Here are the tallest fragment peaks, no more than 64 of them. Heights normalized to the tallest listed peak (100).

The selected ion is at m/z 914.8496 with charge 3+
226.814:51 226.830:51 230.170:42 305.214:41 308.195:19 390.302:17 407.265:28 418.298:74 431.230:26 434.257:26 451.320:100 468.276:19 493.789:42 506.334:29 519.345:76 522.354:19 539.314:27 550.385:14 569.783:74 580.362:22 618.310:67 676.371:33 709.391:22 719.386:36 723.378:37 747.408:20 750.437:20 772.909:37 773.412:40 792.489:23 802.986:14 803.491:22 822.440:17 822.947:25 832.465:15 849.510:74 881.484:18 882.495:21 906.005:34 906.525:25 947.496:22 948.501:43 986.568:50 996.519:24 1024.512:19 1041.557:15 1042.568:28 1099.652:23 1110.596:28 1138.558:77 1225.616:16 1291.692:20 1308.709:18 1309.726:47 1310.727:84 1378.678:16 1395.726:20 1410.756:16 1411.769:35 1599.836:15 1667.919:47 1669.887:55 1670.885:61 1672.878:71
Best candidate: (tmtpro)-YAHAGGYNPPIVVIHGNQVK(tmtpro)
Estimated probability: 0.99
Modifications: a TMTpro tag on the N-terminus and a TMTpro tag on K20 | Formula: C114[13C]14H198N30[15N]4O32 | Calculated monoisotopic mass: 2741.5262 Da | Share of listed intensity explained: 44% | Order taken from the database: P10-I11, N17-Q18
Peak identities: intact tag = 305.214; internal PPI = 308.195; internal PPIV = 407.265; b6^2 = 431.230; y1 = 451.320; b1 = 468.276; y6^2 = 493.789; internal PPIVV = 506.334; b2 = 539.314; y2 = 550.385; b8^2 = 569.783; b9^2 = 618.310; b3 = 676.371; b11^2 = 723.378; b4 = 747.408; b12^2 = 772.909; b12^2 isotope = 773.412; y4 = 792.489; y12^2 = 802.986; y12^2 isotope = 803.491; b13^2 = 822.440; b13^2 isotope = 822.947; y5 = 849.510; y6 = 986.568; b7 = 1024.512; y7 = 1099.652; b8 = 1138.558
Probably co-isolated: (tmtpro)-EGLDLDTAEEK(tmtpro) (2+), giving y2 = 580.362; b4 = 719.386; y5 = 881.484; b6 = 947.496; y6 = 996.519

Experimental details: Enzyme used for proteolysis: trypsin. Instrument = Orbitrap Fusion Lumos.